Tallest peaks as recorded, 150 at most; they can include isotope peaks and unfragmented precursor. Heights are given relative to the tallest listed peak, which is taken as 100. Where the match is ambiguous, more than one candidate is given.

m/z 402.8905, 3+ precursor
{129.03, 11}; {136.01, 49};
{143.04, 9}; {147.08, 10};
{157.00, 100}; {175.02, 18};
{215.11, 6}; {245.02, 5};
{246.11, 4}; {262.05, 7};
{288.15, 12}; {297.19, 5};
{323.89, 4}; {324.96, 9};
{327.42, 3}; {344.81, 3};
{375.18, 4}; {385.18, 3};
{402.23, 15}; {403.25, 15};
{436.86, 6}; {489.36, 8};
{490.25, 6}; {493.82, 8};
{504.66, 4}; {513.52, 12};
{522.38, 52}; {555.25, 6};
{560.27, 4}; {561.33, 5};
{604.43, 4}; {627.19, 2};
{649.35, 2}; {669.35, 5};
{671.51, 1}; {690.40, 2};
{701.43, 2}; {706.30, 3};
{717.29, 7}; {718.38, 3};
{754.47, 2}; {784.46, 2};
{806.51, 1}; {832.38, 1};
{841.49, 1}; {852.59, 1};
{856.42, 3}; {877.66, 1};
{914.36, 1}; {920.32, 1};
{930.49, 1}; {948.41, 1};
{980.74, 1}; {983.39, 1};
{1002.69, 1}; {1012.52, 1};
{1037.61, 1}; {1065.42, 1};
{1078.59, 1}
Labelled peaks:
175.02	y1 +R
262.05	y2 +S
375.18	y3 +L
489.36	y4 +N
717.29	y6 +ID
493.82	y8++ +LR
522.38	y9++ +G
832.38	b7
157.00	y1-H2O
856.42	y7-NH3
513.52	y9-H2O++ or y9-NH3++
136.01	imm. Y
Call: YGLRIDNLSR
Probability: 0.99
PTMs: none
Monoisotopic mass: 1205.6517 Da
Precursor error: -1.7 ppm
Explained intensity: 60%
Protein: Phospholipase D1 (Pld1, Q9Z280)
Measured neutral mass: 1205.650 Da
Order taken from the database: L3-R4, I5-D6

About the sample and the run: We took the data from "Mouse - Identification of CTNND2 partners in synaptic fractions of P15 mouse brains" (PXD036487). The sample under study is from Mus musculus. Experimental condition: strain: Swiss; material: brain synaptic membrane fraction; time: postnatal day 15. Peptides were generated by digestion with trypsin. Run on Orbitrap Fusion, fragmented with HCD. Fragments were measured at unit resolution, so match them within 0.5 m/z.